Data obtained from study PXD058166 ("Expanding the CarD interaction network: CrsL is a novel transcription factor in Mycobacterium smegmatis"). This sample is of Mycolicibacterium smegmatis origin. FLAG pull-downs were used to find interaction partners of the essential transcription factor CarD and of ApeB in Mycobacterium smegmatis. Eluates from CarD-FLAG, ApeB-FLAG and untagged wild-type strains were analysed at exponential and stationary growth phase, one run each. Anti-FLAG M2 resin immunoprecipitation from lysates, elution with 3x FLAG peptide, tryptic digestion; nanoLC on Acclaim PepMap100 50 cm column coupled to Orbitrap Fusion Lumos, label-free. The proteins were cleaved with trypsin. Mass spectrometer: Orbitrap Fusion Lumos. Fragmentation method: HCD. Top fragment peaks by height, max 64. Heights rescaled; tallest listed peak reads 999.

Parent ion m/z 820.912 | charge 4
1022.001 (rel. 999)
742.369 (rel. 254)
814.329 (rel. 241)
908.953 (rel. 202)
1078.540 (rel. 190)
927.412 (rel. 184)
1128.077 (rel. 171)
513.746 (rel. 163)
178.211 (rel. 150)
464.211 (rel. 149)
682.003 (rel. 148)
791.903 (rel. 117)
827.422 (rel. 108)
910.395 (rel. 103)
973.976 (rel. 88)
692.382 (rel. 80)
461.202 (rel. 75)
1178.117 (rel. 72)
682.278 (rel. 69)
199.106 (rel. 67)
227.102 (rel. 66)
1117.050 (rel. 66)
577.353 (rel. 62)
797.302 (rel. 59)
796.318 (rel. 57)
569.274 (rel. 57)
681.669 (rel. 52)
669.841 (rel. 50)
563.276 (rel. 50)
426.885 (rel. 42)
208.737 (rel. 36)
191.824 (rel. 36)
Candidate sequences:
- QAADQNADLVVLPEYAVFTVPTMDDRFVR (prob. 90%)
Modified residues: none | Formula: C146H226N38O46S | Theoretical neutral mass: 3279.6234 Da | Intensity explained: 74% | Protein match: Nitrilase/cyanide hydratase and apolipoprotein N-acyltransferase (MSMEG_3347, A0QXL6) | Protein positions: 29-57 | Organism: Mycolicibacterium smegmatis | Residues the ladder does not order: Q1-D8, P13-E14, F18-D24, R26-R29
Peak assignments: 577.353 -> y4+, 692.382 -> y5+, 742.369 -> y12++, 791.903 -> y13++, 827.422 -> y14++, 908.953 -> y15++, 1022.001 -> y17++, 681.669 -> y17+++, 1078.540 -> y18++, 1128.077 -> y19++, 814.329 -> b8+, 927.412 -> b9+, 682.278 -> b7-NH3+, 796.318 -> b8-H2O+, 797.302 -> b8-NH3+, 910.395 -> b9-NH3+, 199.106 -> int(PT), 227.102 -> int(PE), 461.202 -> int(PEYA)